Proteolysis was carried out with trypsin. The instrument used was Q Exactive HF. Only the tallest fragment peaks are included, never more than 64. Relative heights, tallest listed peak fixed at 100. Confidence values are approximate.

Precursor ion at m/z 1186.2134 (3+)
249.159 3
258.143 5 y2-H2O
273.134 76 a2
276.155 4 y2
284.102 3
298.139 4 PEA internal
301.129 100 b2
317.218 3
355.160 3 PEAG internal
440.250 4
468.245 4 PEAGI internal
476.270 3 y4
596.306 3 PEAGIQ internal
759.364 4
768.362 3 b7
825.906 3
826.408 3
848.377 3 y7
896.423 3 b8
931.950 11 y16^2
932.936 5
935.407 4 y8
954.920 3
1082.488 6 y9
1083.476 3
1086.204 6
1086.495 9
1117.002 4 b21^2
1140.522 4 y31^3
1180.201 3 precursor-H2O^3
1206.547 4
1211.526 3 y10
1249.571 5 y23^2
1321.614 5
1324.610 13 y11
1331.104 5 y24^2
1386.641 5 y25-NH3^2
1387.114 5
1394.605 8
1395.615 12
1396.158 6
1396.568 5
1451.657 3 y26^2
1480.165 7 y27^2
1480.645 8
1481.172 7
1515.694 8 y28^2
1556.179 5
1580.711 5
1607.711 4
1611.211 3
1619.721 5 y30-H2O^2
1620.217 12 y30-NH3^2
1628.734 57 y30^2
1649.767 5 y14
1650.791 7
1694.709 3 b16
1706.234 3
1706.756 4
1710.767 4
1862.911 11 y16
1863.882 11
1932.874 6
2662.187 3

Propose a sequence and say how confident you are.
HYPEAGIQYSSSTTGDGRPLDIEFSGSC[Nethylmaleimide]SLEK - confident, 99%